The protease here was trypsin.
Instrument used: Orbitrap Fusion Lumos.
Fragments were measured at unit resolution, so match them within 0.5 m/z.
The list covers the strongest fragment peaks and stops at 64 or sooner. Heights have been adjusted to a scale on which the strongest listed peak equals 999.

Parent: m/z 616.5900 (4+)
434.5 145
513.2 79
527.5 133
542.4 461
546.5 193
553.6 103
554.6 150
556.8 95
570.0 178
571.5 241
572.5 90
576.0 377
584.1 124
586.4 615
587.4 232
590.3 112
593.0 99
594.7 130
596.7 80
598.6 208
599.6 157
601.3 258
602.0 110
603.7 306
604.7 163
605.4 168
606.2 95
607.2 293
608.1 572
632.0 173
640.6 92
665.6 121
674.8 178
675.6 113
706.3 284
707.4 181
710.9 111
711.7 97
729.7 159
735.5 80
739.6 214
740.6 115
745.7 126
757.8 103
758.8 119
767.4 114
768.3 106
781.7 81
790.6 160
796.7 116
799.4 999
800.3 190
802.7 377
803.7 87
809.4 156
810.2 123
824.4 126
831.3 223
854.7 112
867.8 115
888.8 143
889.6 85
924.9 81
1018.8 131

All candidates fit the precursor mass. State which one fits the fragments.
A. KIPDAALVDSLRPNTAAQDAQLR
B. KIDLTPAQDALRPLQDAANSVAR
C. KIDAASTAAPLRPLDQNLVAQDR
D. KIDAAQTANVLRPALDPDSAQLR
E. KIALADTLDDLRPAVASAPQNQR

B, that is, KIDLTPAQDALRPLQDAANSVAR. Matched b and y ions: 8 for A, 20 for B, 7 for C, 3 for D and 8 for E.

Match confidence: 95%
Explained peaks: y5 at 546.5 | y13++ at 706.3 | y15++ at 799.4 | y16+++ at 576.0 | b7 at 739.6 | b8++ at 434.5 | b11++ at 584.1 | b14++ at 767.4 | b15++ at 831.3 | b16++ at 888.8 | b5 or y11++ at 571.5 | b7 isotope at 740.6